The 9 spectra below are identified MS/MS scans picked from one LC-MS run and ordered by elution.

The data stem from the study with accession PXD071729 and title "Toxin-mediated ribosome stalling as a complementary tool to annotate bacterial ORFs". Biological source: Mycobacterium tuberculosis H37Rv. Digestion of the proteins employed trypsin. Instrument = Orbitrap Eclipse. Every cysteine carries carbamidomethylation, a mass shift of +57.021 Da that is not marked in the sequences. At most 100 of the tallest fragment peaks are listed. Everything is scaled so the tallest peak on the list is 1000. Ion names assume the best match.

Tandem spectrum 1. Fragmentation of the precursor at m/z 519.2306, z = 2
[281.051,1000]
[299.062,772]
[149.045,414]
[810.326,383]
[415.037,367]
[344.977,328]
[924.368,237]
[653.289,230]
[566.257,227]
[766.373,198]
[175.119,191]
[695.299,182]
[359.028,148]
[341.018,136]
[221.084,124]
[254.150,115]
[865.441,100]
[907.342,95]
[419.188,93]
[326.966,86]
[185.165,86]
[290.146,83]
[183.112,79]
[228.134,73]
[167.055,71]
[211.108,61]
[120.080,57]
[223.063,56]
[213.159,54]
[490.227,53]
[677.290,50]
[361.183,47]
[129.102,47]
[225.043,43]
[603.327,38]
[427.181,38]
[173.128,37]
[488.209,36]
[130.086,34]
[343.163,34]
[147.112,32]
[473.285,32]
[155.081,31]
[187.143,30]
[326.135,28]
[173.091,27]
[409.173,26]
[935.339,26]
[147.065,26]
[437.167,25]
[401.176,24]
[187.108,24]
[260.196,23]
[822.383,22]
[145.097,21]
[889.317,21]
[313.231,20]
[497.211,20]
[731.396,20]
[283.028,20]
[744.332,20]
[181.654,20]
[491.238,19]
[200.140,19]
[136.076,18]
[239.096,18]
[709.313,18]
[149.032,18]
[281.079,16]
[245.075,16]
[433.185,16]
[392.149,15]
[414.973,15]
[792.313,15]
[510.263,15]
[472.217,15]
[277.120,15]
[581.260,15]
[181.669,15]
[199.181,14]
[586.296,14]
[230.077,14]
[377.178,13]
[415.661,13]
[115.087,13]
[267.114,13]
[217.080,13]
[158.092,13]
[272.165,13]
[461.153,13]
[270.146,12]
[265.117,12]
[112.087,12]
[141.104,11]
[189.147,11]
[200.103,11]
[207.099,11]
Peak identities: 810.326: y6 | 924.368: y7 | 566.257: y4 | 175.119: y1 | 695.299: y5 | 907.342: y7-NH3 | 419.188: y3 | 290.146: y2 | 228.134: b2 | 211.108: b2-NH3 | 120.080: F immonium | 677.290: y5-H2O | 343.163: b3 | 326.135: b3-NH3 | 401.176: y3-H2O | 200.140: a2 | 792.313: y6-H2O | 158.092: y1-NH3 | 112.087: R-NH3 immonium
Peptide matches:
  LNDEFEDR [0.99]
Precursor mass error: +0.5 ppm | Measured neutral mass: 1036.447 Da

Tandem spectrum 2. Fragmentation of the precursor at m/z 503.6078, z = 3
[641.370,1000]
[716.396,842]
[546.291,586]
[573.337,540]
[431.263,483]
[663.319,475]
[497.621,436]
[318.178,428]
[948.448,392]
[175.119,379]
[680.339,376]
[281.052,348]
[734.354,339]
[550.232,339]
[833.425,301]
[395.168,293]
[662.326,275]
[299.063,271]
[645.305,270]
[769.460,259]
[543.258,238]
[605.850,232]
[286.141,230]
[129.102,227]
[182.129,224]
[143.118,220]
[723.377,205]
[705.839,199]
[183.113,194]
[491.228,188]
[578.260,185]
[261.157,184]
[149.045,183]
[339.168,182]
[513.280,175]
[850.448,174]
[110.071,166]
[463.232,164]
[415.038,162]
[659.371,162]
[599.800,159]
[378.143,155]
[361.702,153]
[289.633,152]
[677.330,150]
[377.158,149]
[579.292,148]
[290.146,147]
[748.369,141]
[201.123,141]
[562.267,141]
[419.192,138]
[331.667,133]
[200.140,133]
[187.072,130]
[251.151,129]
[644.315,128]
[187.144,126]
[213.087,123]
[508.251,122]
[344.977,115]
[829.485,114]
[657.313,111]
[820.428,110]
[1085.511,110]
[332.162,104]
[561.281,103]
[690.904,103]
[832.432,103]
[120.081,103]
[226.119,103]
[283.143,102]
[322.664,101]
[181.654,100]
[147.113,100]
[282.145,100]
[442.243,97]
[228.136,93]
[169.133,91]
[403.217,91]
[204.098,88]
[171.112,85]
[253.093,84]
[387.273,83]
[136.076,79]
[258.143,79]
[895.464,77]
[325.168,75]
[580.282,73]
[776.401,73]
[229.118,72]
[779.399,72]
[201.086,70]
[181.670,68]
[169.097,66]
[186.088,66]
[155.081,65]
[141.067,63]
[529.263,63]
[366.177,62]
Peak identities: 641.370: y6-H2O | 716.396: y7 | 546.291: y5 | 431.263: y4 | 663.319: b6-NH3 | 318.178: y3 | 680.339: b6 | 833.425: b8-NH3 | 395.168: b3 | 662.326: b6-H2O | 286.141: internal GLD | 129.102: y1-H2O | 143.118: internal LG-CO | 491.228: b4-NH3 | 261.157: y2 | 850.448: b8 | 110.071: H immonium | 659.371: y6 | 378.143: b3-NH3 | 377.158: b3-H2O | 579.292: b5 | 290.146: b5++ | 201.123: internal LD-CO | 562.267: b5-NH3 | 331.667: b6-H2O++ | 251.151: internal HL | 508.251: b4 | 829.485: y8 | 332.162: b6-NH3++ | 561.281: b5-H2O | 832.432: b8-H2O | 147.113: y1 | 171.112: internal LG | 776.401: b7-NH3 | 229.118: internal LD | 529.263: y5-NH3
Peptide matches:
  QEHLATLGLDLGNK [0.99]
Precursor mass error: +1.4 ppm | Measured neutral mass: 1507.802 Da
Apparently also in the isolation window: VPDIHDVALMEDR [z=3] - 175.119: y1 | 419.192: y3 | 550.232: y4 | 677.330: b6 | 734.354: y6 | 948.448: y8 | 1085.511: y9

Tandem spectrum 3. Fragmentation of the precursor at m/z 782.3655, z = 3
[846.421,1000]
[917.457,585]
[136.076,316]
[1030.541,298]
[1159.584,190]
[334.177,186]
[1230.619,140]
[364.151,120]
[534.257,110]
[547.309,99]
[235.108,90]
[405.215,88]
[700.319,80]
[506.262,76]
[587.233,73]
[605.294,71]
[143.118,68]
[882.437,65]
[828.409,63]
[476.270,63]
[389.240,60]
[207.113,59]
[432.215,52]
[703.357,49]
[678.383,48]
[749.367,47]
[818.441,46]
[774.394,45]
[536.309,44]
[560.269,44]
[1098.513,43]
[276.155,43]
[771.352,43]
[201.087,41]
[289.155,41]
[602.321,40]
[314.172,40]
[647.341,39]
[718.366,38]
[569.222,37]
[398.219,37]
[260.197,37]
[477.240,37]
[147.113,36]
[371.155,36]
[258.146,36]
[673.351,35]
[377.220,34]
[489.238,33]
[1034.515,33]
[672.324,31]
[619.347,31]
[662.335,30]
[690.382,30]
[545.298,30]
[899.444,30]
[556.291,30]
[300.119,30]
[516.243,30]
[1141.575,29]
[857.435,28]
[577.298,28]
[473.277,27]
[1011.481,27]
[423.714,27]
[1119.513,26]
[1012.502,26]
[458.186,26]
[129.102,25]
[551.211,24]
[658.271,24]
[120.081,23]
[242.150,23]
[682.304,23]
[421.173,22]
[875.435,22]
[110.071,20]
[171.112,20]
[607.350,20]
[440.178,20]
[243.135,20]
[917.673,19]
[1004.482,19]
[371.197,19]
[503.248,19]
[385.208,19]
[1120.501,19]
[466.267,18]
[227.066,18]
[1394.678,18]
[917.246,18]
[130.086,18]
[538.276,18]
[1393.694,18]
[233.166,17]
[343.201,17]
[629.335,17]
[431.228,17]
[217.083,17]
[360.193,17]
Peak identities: 882.437: y8 | 389.240: y3 | 703.357: b6 | 678.383: y6 | 818.441: y8-CH4SO | 774.394: b7 | 536.309: y4 | 1098.513: y10 | 276.155: y2 | 398.219: b3 | 147.113: y1 | 258.146: y2-H2O | 1034.515: y10-CH4SO | 556.291: b5 | 857.435: b8-H2O | 1011.481: y9 | 1119.513: b10 | 129.102: y1-H2O | 120.081: F immonium | 875.435: b8 | 110.071: H immonium | 607.350: y5 | 1004.482: b9 | 130.086: y1-NH3 | 538.276: b5-H2O | 233.166: a2
Peptide matches:
  LFHSAFATEDQSEGM[Oxidation]AAFIEK [0.90]
Precursor mass error: +2.8 ppm | Measured neutral mass: 2344.075 Da
Apparently also in the isolation window: GIYAELAPSDASELK [z=2] - 171.112: b2 | 260.197: y2 | 334.177: b3 | 405.215: b4 | 476.270: y4 | 534.257: b5 | 547.309: y5 | 647.341: b6 | 662.335: y6 | 749.367: y7 | 846.421: y8 | 917.457: y9 | 1030.541: y10 | 1159.584: y11 | 1230.619: y12 | 1393.694: y13

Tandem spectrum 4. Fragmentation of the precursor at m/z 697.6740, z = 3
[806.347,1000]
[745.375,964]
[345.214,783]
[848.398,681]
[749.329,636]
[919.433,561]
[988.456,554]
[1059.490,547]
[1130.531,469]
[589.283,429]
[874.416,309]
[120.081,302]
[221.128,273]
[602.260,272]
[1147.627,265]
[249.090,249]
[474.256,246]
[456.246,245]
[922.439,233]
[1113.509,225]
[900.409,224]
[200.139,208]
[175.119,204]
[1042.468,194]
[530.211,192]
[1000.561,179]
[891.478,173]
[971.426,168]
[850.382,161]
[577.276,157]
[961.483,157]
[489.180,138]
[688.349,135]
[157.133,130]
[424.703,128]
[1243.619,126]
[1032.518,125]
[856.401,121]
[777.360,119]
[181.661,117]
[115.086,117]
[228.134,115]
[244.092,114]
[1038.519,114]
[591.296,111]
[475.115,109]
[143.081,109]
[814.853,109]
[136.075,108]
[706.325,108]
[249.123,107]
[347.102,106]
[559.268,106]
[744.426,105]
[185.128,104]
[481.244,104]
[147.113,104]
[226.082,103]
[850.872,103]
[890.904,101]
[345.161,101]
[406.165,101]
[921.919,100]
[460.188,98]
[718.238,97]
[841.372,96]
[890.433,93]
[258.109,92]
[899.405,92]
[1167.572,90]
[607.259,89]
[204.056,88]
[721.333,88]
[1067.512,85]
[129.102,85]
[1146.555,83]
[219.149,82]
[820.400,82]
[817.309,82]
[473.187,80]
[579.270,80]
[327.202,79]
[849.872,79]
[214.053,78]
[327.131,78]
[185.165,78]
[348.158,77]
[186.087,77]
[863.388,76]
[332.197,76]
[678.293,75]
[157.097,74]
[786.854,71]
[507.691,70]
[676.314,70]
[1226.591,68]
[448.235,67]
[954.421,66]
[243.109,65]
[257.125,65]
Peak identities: 745.375: y7 | 345.214: y3 | 848.398: b8 | 749.329: b7 | 988.456: y9 | 1059.490: y10 | 1130.531: y11 | 589.283: y5 | 874.416: y8 | 120.081: F immonium | 602.260: b6 | 474.256: y4 | 456.246: y4-H2O | 1113.509: y11-NH3 | 1042.468: y10-NH3 | 971.426: y9-NH3 | 961.483: b9 | 489.180: b5 | 688.349: y6 | 157.133: internal AL-CO | 1243.619: y12 | 1032.518: b10 | 856.401: y8-H2O | 115.086: a2 | 244.092: internal NE | 143.081: b2 | 347.102: internal ADC | 185.128: internal AL | 147.113: y1 | 226.082: internal NE-H2O | 345.161: internal CAL | 460.188: internal DCAL | 258.109: b3 | 721.333: a7 | 129.102: y1-H2O | 820.400: a8 | 327.202: y3-H2O | 186.087: internal AN | 332.197: internal ALF | 157.097: internal GV | 1226.591: y12-NH3 | 257.125: internal AAN
Peptide matches:
  AADCALFVIAANEGVDEPTK [0.99]
Precursor mass error: +0.5 ppm | Measured neutral mass: 2090.000 Da

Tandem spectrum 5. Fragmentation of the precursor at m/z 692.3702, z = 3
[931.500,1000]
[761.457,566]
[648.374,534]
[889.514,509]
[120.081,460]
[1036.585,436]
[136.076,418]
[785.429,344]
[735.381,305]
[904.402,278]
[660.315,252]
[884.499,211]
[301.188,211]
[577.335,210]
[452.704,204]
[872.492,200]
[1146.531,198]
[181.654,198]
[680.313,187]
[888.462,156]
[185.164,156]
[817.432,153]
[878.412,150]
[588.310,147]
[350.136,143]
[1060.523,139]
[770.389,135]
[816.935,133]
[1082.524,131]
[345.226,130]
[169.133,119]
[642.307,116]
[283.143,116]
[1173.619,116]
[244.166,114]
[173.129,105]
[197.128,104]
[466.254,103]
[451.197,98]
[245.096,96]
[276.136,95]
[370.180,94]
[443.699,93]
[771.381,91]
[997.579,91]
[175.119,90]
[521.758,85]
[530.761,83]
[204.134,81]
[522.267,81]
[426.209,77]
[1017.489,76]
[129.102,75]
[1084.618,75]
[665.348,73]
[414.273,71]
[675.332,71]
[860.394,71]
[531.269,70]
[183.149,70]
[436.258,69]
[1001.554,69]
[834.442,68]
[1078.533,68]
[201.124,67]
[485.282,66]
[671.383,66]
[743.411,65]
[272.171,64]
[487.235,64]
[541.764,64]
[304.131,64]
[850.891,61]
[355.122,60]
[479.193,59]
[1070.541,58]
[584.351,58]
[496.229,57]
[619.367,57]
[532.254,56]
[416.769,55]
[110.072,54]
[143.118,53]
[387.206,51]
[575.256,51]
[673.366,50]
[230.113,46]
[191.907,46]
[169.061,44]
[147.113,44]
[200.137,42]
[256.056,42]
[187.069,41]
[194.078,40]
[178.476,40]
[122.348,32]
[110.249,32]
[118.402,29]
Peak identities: 120.081: F immonium | 785.429: y7 | 884.499: y8 | 680.313: b6 | 878.412: b8 | 1060.523: b10-H2O | 1173.619: b11-H2O | 276.136: b2 | 997.579: y9 | 175.119: y1 | 530.761: b10-H2O++ | 1084.618: y10 | 860.394: b8-H2O | 1078.533: b10 | 485.282: y4 | 671.383: y6 | 487.235: b9-H2O++ | 584.351: y5
Peptide matches:
  KM[Oxidation]AADFPTISLVNSVNPVR [0.99]
Precursor mass error: +0.3 ppm | Measured neutral mass: 2074.089 Da
Apparently also in the isolation window: EGYFQIAYLGPK [z=2] - 147.113: y1 | 244.166: y2 | 301.188: y3 | 350.136: b3 | 414.273: y4 | 577.335: y5 | 648.374: y6 | 761.457: y7 | 889.514: y8 | 1036.585: y9

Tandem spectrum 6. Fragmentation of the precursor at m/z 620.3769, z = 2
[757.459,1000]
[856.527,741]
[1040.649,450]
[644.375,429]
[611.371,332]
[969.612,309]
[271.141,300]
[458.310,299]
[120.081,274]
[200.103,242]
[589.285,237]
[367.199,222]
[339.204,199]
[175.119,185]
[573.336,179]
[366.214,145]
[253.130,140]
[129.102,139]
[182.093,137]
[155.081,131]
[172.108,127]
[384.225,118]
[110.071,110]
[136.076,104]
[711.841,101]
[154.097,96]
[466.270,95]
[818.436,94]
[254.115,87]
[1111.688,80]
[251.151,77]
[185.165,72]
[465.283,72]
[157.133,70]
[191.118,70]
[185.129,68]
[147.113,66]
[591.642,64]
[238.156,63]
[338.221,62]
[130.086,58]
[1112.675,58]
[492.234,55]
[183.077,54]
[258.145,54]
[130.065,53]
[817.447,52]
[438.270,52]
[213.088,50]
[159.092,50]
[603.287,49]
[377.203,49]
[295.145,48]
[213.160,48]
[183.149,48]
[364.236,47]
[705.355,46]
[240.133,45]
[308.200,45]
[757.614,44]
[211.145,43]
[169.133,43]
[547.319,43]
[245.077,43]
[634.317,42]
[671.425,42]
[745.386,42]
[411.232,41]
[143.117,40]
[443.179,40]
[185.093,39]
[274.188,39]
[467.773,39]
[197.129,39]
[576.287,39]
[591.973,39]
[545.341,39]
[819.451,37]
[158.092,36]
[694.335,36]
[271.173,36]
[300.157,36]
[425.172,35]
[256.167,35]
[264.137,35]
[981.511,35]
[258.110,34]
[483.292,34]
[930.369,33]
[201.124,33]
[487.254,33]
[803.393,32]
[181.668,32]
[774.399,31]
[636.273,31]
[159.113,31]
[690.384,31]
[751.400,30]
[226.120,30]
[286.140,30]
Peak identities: 757.459: y7 | 856.527: y8 | 1040.649: y10 | 644.375: y6 | 611.371: precursor-H2O++ | 969.612: y9 | 271.141: b3 | 458.310: y4 | 200.103: b2 | 367.199: b4-NH3 | 175.119: y1 | 573.336: y5 | 366.214: b4-H2O | 253.130: b3-H2O | 182.093: b2-H2O | 172.108: a2 | 384.225: b4 | 466.270: b5-NH3 | 254.115: b3-NH3 | 1111.688: y11 | 185.165: internal LV-CO | 465.283: b5-H2O | 157.133: internal AL-CO | 185.129: internal AL | 183.077: b2-NH3 | 213.160: internal LV | 274.188: y2 | 158.092: y1-NH3 | 300.157: internal LAD | 256.167: internal AAL | 258.110: internal ADA | 483.292: b5
Peptide matches:
  QAALVLADALVR [0.99]
Precursor mass error: +3.7 ppm | Measured neutral mass: 1238.739 Da

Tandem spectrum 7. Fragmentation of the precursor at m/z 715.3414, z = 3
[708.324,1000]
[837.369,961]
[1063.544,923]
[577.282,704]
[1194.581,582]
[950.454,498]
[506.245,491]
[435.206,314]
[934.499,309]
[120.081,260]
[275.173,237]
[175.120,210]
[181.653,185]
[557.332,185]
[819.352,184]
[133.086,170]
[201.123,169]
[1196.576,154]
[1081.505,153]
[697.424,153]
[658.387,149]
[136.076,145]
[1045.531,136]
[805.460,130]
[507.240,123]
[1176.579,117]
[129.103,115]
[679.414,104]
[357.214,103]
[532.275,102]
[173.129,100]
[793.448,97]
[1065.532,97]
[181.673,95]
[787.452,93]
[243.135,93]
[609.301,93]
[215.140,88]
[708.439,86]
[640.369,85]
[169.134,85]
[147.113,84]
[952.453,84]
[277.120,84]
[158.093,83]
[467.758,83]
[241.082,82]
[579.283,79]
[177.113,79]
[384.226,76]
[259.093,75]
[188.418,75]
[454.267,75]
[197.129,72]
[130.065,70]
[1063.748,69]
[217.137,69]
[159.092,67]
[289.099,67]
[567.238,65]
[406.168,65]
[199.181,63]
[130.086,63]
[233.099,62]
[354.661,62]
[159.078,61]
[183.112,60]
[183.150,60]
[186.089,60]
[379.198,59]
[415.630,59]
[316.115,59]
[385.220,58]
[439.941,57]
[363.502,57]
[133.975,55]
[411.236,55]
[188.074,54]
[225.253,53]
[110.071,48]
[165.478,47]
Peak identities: 708.324: y7 | 837.369: y8 | 1063.544: b9 | 577.282: y6 | 1194.581: b10 | 950.454: y9 | 506.245: y5 | 435.206: y4 | 934.499: b8 | 120.081: F immonium | 275.173: y3 | 557.332: b5 | 819.352: y8-H2O | 201.123: y2-NH3 | 1081.505: y10 | 658.387: b6 | 1045.531: b9-H2O | 805.460: b7 | 1176.579: b10-H2O | 129.103: y1-H2O | 357.214: b3 | 532.275: b9++ | 787.452: b7-H2O | 243.135: internal LE | 215.140: internal LE-CO | 640.369: b6-H2O | 147.113: y1 | 277.120: internal FE | 467.758: b8++ | 259.093: internal EE | 289.099: internal ACG | 406.168: internal FEE | 130.086: y1-NH3 | 354.661: y7++
Peptide matches:
  KLDTVTFEEMLEMAACGAK [0.99]
Precursor mass error: +1.1 ppm | Measured neutral mass: 2143.002 Da

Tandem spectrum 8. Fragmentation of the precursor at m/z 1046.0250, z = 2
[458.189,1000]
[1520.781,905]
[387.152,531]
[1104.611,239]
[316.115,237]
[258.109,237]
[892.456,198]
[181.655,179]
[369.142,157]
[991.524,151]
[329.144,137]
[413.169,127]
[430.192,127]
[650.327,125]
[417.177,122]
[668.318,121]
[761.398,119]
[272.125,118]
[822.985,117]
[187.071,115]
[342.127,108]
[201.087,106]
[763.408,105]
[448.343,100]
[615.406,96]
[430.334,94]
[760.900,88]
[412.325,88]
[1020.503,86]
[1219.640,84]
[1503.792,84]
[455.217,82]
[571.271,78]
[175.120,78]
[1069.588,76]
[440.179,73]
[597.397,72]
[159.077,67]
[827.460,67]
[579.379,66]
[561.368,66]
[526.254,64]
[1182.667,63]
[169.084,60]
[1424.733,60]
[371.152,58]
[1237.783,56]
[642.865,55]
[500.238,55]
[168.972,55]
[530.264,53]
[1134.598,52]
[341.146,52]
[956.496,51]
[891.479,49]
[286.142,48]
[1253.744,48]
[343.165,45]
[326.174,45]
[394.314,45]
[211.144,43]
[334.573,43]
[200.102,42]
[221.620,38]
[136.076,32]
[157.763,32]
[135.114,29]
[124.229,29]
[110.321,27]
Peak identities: 458.189: b5 | 1520.781: y13 | 387.152: b4 | 1104.611: y9 | 316.115: b3 | 892.456: y7 | 369.142: b4-H2O | 991.524: y8 | 430.192: a5 | 650.327: y5 | 417.177: internal PGFD | 668.318: b7 | 761.398: y13++ isotope | 272.125: internal AEA | 187.071: b2 | 201.087: internal AE | 763.408: y6 | 760.900: y13++ | 1219.640: y10 | 571.271: b6 | 175.120: y1 | 440.179: b5-H2O | 159.077: a2 | 530.264: internal PGFDL | 343.165: internal AEAA | 211.144: internal IP
Peptide matches:
  DAEAAIPGFDLVEITTCLR [0.99]
Precursor mass error: +0.0 ppm | Measured neutral mass: 2090.035 Da

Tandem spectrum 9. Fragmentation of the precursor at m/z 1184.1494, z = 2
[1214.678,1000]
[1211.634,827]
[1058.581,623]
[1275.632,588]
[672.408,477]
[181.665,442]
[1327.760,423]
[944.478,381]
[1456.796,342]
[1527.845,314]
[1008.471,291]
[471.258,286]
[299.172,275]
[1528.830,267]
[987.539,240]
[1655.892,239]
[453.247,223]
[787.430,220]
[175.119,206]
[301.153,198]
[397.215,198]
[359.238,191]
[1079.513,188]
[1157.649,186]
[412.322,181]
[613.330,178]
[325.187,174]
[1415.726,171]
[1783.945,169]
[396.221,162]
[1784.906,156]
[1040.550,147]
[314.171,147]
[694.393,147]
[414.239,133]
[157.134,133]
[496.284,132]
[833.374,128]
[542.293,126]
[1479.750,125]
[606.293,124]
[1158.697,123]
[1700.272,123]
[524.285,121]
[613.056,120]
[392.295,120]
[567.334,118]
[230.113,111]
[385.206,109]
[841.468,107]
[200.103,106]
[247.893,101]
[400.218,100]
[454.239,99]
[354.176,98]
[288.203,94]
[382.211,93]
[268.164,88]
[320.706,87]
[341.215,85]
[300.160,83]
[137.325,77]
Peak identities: 1214.678: y12 | 1058.581: y10 | 672.408: y6 | 1327.760: y13 | 1456.796: y14 | 1527.845: y15 | 471.258: b5 | 299.172: b3 | 987.539: y9 | 1655.892: y17 | 453.247: b5-H2O | 787.430: y7 | 175.119: y1 | 301.153: internal AQT | 359.238: y3 | 1157.649: y11 | 1783.945: y19 | 1040.550: b12 | 314.171: internal AEL | 694.393: b8-H2O | 230.113: internal QT | 385.206: internal AAEL | 200.103: internal AQ | 400.218: b4 | 288.203: y2 | 382.211: b4-H2O
Peptide matches:
  VAQTALGAGAAELGVATVDEALALR [0.99]
Precursor mass error: +1.6 ppm | Measured neutral mass: 2366.284 Da